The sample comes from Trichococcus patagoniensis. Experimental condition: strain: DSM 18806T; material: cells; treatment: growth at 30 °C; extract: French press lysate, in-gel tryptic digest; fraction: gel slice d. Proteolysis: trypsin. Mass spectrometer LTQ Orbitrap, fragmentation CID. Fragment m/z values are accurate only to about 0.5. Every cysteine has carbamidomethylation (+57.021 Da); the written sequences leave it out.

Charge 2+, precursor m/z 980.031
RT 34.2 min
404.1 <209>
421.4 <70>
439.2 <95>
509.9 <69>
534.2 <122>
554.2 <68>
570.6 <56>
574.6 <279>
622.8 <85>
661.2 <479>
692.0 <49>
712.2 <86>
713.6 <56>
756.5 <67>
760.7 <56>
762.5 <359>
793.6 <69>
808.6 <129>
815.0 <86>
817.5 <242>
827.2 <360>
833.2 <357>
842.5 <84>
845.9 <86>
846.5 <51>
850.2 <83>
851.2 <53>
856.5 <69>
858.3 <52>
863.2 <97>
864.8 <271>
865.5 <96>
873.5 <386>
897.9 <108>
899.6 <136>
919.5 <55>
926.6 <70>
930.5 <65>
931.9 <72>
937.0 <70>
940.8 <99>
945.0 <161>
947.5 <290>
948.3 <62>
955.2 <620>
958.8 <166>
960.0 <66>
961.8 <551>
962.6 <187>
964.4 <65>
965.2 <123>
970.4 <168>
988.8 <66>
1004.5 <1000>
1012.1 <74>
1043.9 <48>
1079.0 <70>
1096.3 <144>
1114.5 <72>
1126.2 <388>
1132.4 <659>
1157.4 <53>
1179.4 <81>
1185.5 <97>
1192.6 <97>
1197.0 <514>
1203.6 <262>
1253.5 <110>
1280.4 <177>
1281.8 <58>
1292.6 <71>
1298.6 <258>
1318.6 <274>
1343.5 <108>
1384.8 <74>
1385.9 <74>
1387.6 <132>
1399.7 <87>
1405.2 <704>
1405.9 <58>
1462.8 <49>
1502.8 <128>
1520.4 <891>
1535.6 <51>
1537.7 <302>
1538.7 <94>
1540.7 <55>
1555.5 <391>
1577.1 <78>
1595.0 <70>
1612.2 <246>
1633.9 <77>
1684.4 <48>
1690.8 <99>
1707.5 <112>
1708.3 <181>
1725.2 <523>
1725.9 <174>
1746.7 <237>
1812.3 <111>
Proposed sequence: VLLIDSDAQGNATSGLGISK (0.99)
PTMs: none
Formula: C83H143N23O31
Calculated mass: 1958.0320 Da
Matched intensity: 55%
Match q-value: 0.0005
Protein match: Sporulation initiation inhibitor protein Soj (C8U37_11312, A0A2T5IIF2)
Organism: Trichococcus patagoniensis
Precursor neutral mass: 1958.047 Da
Stretches of unproven order: V1-L2, S14-L16, G17-I18, S19-K20
Peak identities: 404.1 (y4); 661.2 (y7); 762.5 (y8); 833.2 (y9); 947.5 (y10); 1004.5 (y11); 1132.4 (y12); 1203.6 (y13); 1318.6 (y14); 1405.2 (y15); 1520.4 (y16); 760.7 (y16^2+); 817.5 (y17^2+); 1746.7 (y18); 873.5 (y18^2+); 439.2 (b4); 554.2 (b5); 827.2 (b8); 955.2 (b9); 1126.2 (b11); 1298.6 (b13); 1555.5 (b16); 1725.9 (b18); 1114.5 (y12-18); 1185.5 (y13-18); 1387.6 (y15-18); 1179.4 (b12-18); 1280.4 (b13-18); 1537.7 (b16-18); 948.3 (y10 isotope); 1538.7 (b16-18 isotope)